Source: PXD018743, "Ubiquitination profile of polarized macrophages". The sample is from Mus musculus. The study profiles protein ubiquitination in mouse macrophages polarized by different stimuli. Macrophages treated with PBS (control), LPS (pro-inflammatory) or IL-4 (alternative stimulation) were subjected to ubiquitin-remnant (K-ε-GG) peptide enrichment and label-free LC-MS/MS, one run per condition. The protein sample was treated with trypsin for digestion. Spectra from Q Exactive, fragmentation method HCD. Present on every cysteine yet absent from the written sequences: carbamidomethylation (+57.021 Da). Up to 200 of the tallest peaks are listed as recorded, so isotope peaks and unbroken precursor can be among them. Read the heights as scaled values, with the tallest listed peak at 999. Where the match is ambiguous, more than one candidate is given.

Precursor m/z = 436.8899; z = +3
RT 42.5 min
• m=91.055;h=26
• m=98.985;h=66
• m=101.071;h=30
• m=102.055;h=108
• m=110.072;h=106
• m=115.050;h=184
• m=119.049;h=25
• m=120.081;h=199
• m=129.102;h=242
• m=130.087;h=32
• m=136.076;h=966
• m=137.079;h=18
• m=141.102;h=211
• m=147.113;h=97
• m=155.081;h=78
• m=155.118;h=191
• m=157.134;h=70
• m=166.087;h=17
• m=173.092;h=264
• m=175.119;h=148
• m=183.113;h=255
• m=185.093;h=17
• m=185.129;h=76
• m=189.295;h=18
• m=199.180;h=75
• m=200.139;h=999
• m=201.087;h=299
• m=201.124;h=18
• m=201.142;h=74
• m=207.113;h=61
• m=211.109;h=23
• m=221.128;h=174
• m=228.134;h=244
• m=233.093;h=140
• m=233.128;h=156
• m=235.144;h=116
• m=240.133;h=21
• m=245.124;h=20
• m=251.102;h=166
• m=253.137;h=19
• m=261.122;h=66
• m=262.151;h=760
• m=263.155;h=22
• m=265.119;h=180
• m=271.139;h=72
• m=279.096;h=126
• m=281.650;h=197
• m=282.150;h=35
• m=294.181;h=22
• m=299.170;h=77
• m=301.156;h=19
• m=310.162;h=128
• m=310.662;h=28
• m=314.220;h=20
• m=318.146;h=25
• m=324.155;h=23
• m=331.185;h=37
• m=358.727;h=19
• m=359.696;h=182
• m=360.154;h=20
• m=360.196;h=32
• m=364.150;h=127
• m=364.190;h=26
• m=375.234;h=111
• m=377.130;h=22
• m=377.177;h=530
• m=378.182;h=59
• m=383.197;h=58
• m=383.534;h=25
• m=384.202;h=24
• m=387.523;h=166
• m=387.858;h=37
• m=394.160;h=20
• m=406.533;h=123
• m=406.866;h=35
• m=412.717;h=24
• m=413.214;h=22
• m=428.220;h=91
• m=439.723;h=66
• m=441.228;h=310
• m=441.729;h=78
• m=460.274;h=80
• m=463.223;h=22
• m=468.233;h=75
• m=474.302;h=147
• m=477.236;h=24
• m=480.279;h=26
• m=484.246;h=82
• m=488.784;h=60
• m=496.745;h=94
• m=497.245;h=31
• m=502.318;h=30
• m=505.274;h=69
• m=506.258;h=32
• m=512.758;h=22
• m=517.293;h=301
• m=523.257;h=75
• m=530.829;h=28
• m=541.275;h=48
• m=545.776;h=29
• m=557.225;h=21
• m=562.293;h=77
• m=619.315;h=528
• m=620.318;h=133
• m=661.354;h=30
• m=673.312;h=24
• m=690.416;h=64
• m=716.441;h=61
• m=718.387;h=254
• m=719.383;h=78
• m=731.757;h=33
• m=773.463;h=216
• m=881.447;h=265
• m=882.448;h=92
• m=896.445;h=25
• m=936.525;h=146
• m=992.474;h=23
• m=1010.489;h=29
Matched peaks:
ion	m/z
y1 +R	175.119
y2 +S	262.151
y3 +D	377.177
y4 +K(gg)	619.315
y4++	310.162
y5 +V	718.387
y5++	359.696
y6 +Y	881.447
y6++	441.228
y7 +E	1010.489
b2 +NL	228.134
b3 +A	299.170
y2-NH3	245.124
y3-NH3	360.154
y4-H2O++	301.156
y7-H2O	992.474
y7-H2O++	496.745
b2-NH3	211.109
a2	200.139
internal-LA-CO	157.134
internal-AE-CO	173.092
internal-LA	185.129
internal-AE	201.087
internal-AEY	364.150
internal-LAEY	477.236
internal-YVK(gg)	505.274
Imm-E	102.055
Imm-Y	136.076
Imm-Y isotope	137.079
a2 isotope	201.142
y2 isotope	263.155
y4++ isotope	310.662
y5++ isotope	360.196
y3 isotope	378.182
y6++ isotope	441.729
y7-H2O++ isotope	497.245
y4 isotope	620.318
y6 isotope	882.448
Peptide: NLAEYVK(gg)DSR
Certainty: very strong, 99%
Mass error: +0.7 ppm; Matched intensity: 54%; Protein: Nuclear RNA export factor 1 (Nxf1, Q99JX7); Location: 430-439; Precursor neutral mass: 1307.648 Da